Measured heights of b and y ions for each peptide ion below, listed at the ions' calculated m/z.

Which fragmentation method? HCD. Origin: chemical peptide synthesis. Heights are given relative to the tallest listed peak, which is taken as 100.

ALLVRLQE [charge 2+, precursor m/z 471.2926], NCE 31
* m=148.0604;h=5 "y1"
* m=185.1284;h=23 "b2"
* m=298.2125;h=4 "b3"
* m=545.3042;h=17 "y4"
* m=553.3820;h=4 "b5"
* m=644.3726;h=46 "y5"
* m=757.4567;h=100 "y6"
* m=794.5247;h=4 "b7"
* m=870.5407;h=4 "y7"

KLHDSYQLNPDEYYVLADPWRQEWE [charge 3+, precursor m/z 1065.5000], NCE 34
* m=148.0604;h=7 "y1"
* m=242.1863;h=2 "b2"
* m=334.1397;h=16 "y2"
* m=379.2452;h=6 "b3"
* m=436.7167;h=3 "b7²⁺"
* m=493.2587;h=4 "b8²⁺"
* m=494.2722;h=8 "b4"
* m=515.7407;h=7 "y7²⁺"
* m=550.2802;h=11 "b9²⁺"
* m=581.3042;h=3 "b5"
* m=591.2409;h=2 "y4"
* m=598.8066;h=2 "b10²⁺"
* m=656.3200;h=11 "b11²⁺"
* m=720.8413;h=30 "b12²⁺"
* m=744.3675;h=10 "b6"
* m=747.3420;h=10 "y5"
* m=802.3730;h=21 "b13²⁺"
* m=872.4261;h=12 "b7"
* m=883.9047;h=16 "b14²⁺"
* m=933.4213;h=13 "y6"
* m=985.5101;h=16 "b8"
* m=989.9809;h=3 "b16²⁺"
* m=1030.4741;h=100 "y7"
* m=1099.5531;h=32 "b9"
* m=1145.5011;h=17 "y8"
* m=1216.5382;h=18 "y9"
* m=1311.6328;h=5 "b11"
* m=1329.6222;h=14 "y10"
* m=1428.6907;h=5 "y11"
* m=1431.1801;h=3 "b23²⁺"
* m=1440.6754;h=3 "b12"
* m=1591.7540;h=1 "y12"
* m=1603.7388;h=1 "b13"

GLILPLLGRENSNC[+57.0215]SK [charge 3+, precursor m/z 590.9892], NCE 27
* m=147.1128;h=1 "y1"
* m=171.1128;h=5 "b2"
* m=284.1969;h=24 "b3"
* m=397.2809;h=3 "b4"
* m=526.2329;h=2 "y9²⁺"
* m=582.7750;h=3 "y10²⁺"
* m=639.3170;h=3 "y11²⁺"
* m=687.8433;h=100 "y12²⁺"
* m=744.3854;h=30 "y13²⁺"
* m=800.9274;h=18 "y14²⁺"

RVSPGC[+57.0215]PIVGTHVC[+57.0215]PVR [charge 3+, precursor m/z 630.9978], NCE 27
* m=175.1190;h=2 "y1"
* m=329.1605;h=3 "b6²⁺"
* m=377.6869;h=5 "b7²⁺"
* m=384.2027;h=2 "y6²⁺"
* m=434.2289;h=3 "b8²⁺"
* m=463.2373;h=3 "y8²⁺"
* m=512.7715;h=2 "y9²⁺"
* m=531.2708;h=4 "y4"
* m=617.8399;h=2 "y11²⁺"
* m=630.3392;h=12 "y5"
* m=631.3271;h=100 "b12²⁺"
* m=657.3137;h=8 "b6"
* m=680.8613;h=2 "b13²⁺"
* m=760.8766;h=2 "b14²⁺"
* m=767.3981;h=2 "y6"
* m=867.4506;h=4 "b8"
* m=868.4458;h=3 "y7"
* m=925.4672;h=8 "y8"
* m=966.5189;h=2 "b9"
* m=1024.5356;h=5 "y9"
* m=1124.5881;h=2 "b11"

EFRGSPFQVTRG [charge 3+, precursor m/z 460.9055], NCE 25
* m=216.6319;h=4 "y4²⁺"
* m=232.1404;h=4 "y2"
* m=280.6612;h=3 "y5²⁺"
* m=289.1401;h=2 "b5²⁺"
* m=333.1881;h=36 "y3"
* m=337.6665;h=48 "b6²⁺"
* m=402.7218;h=7 "y7²⁺"
* m=411.2007;h=10 "b7²⁺"
* m=432.2565;h=98 "y4"
* m=475.2299;h=11 "b8²⁺"
* m=524.7642;h=1 "b9²⁺"
* m=552.7991;h=2 "y10²⁺"
* m=560.3151;h=100 "y5"
* m=577.2729;h=34 "b5"
* m=626.3333;h=2 "y11²⁺"
* m=707.3835;h=11 "y6"
* m=821.3940;h=35 "b7"
* m=949.4526;h=9 "b8"

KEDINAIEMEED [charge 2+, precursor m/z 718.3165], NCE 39
* m=134.0448;h=100 "y1"
* m=258.1448;h=16 "b2"
* m=263.0874;h=14 "y2"
* m=336.1716;h=7 "b6²⁺"
* m=373.1718;h=32 "b3"
* m=486.2558;h=25 "b4"
* m=600.2988;h=18 "b5"
* m=671.3359;h=75 "b6"
* m=784.4199;h=27 "b7"
* m=913.4625;h=39 "b8"
* m=1044.5031;h=7 "b9"

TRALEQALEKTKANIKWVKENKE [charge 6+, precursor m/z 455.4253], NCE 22
* m=148.0604;h=19 "y1"
* m=221.6423;h=5 "b4²⁺"
* m=258.1561;h=14 "b2"
* m=286.1635;h=38 "b5²⁺"
* m=329.1932;h=62 "b3"
* m=350.1928;h=26 "b6²⁺"
* m=385.7114;h=5 "b7²⁺"
* m=442.2773;h=100 "b4"
* m=466.7455;h=7 "y7²⁺"
* m=529.9666;h=10 "y13³⁺"
* m=530.7929;h=5 "y8²⁺"
* m=571.3198;h=62 "b5"
* m=572.6649;h=10 "y14³⁺"
* m=615.6791;h=24 "y15³⁺"
* m=653.3738;h=19 "y16³⁺"
* m=677.0529;h=12 "y17³⁺"
* m=699.3784;h=12 "b6"
* m=770.4155;h=5 "b7"

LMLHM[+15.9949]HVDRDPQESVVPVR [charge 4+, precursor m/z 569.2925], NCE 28
* m=175.1190;h=12 "y1"
* m=186.1237;h=8 "y3²⁺"
* m=235.6579;h=8 "y4²⁺"
* m=245.1318;h=16 "b2"
* m=274.1874;h=4 "y2"
* m=371.2401;h=100 "y3"
* m=390.1882;h=6 "b6²⁺"
* m=422.2024;h=4 "b10³⁺"
* m=439.7224;h=3 "b7²⁺"
* m=470.3085;h=54 "y4"
* m=495.2748;h=1 "b4"
* m=497.2359;h=13 "b8²⁺"
* m=505.7851;h=5 "y9²⁺"
* m=540.2537;h=26 "b13³⁺"
* m=544.9532;h=1 "y14³⁺"
* m=569.3770;h=19 "y5"
* m=593.9651;h=11 "y15³⁺"
* m=602.2872;h=1 "b15³⁺"
* m=632.7999;h=11 "b10²⁺"
* m=639.6514;h=33 "y16³⁺"
* m=641.3491;h=5 "y11²⁺"
* m=656.4090;h=17 "y6"
* m=677.3461;h=99 "y17³⁺"
* m=698.8626;h=22 "y12²⁺"
* m=721.0262;h=63 "y18³⁺"
* m=745.3556;h=16 "b12²⁺"
* m=748.3968;h=17 "y13²⁺"
* m=779.3691;h=5 "b6"
* m=785.4516;h=15 "y7"
* m=809.8769;h=20 "b13²⁺"
* m=816.9263;h=14 "y14²⁺"
* m=853.3929;h=31 "b14²⁺"
* m=890.4440;h=12 "y15²⁺"
* m=902.9271;h=14 "b15²⁺"
* m=952.4613;h=2 "b16²⁺"
* m=1010.5629;h=8 "y9"
* m=1264.5925;h=1 "b10"

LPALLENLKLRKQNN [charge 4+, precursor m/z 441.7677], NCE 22
* m=211.1441;h=5 "b2"
* m=282.1812;h=2 "b3"
* m=376.5596;h=2 "y9³⁺"
* m=395.2653;h=2 "b4"
* m=450.7723;h=1 "y7²⁺"
* m=457.2685;h=4 "y11³⁺"
* m=494.9632;h=6 "y12³⁺"
* m=507.3144;h=2 "y8²⁺"
* m=518.6423;h=34 "y13³⁺"
* m=550.9932;h=100 "y14³⁺"
* m=564.3358;h=3 "y9²⁺"
* m=628.8571;h=4 "y10²⁺"
* m=685.3992;h=9 "y11²⁺"
* m=741.9412;h=5 "y12²⁺"
* m=777.4597;h=3 "y13²⁺"

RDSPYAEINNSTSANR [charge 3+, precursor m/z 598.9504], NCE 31
* m=175.1190;h=4 "y1"
* m=228.6137;h=3 "b4²⁺"
* m=272.1353;h=3 "b2"
* m=289.1619;h=4 "y2"
* m=310.1454;h=2 "b5²⁺"
* m=345.6639;h=5 "b6²⁺"
* m=359.1674;h=6 "b3"
* m=360.1990;h=8 "y3"
* m=410.1852;h=9 "b7²⁺"
* m=447.2310;h=23 "y4"
* m=456.2201;h=1 "b4"
* m=548.2787;h=32 "y5"
* m=580.7702;h=5 "b10²⁺"
* m=619.2834;h=37 "b5"
* m=624.2862;h=4 "b11²⁺"
* m=635.3107;h=29 "y6"
* m=690.3206;h=39 "b6"
* m=749.3536;h=28 "y7"
* m=819.3632;h=100 "b7"
* m=863.3966;h=40 "y8"
* m=932.4472;h=18 "b8"
* m=976.4807;h=7 "y9"
* m=1046.4901;h=11 "b9"
* m=1105.5232;h=1 "y10"

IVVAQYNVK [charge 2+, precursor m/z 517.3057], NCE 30
* m=147.1128;h=2 "y1"
* m=213.1598;h=57 "b2"
* m=246.1812;h=2 "y2"
* m=312.2282;h=7 "b3"
* m=360.2242;h=7 "y3"
* m=383.2653;h=2 "b4"
* m=411.2294;h=5 "y7²⁺"
* m=523.2875;h=10 "y4"
* m=651.3461;h=14 "y5"
* m=722.3832;h=43 "y6"
* m=821.4516;h=100 "y7"
* m=920.5200;h=13 "y8"

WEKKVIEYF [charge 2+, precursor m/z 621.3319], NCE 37
* m=166.0863;h=100 "y1"
* m=316.1292;h=25 "b2"
* m=329.1496;h=59 "y2"
* m=444.2242;h=11 "b3"
* m=572.3191;h=15 "b4"
* m=671.3875;h=20 "b5"
* m=784.4716;h=13 "b6"
* m=798.4396;h=8 "y6"
* m=913.5142;h=15 "b7"
* m=926.5346;h=13 "y7"

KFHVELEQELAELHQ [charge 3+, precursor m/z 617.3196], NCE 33
* m=147.0764;h=22 "y1"
* m=276.1707;h=6 "b2"
* m=284.1353;h=94 "y2"
* m=299.1532;h=3 "y5²⁺"
* m=321.1739;h=16 "b5²⁺"
* m=355.6952;h=6 "y6²⁺"
* m=377.7159;h=24 "b6²⁺"
* m=397.2194;h=42 "y3"
* m=413.2296;h=19 "b3"
* m=442.2372;h=33 "b7²⁺"
* m=484.2458;h=3 "y8²⁺"
* m=506.2665;h=44 "b8²⁺"
* m=512.2980;h=20 "b4"
* m=526.2620;h=36 "y4"
* m=548.7671;h=3 "y9²⁺"
* m=570.7878;h=36 "b9²⁺"
* m=597.2991;h=100 "y5"
* m=605.3091;h=2 "y10²⁺"
* m=627.3299;h=8 "b10²⁺"
* m=641.3406;h=29 "b5"
* m=662.8484;h=4 "b11²⁺"
* m=710.3832;h=51 "y6"
* m=719.3646;h=1 "y12²⁺"
* m=754.4246;h=24 "b6"
* m=839.4258;h=25 "y7"
* m=883.4672;h=30 "b7"
* m=967.4843;h=7 "y8"
* m=1011.5258;h=13 "b8"
* m=1096.5270;h=2 "y9"
* m=1140.5684;h=15 "b9"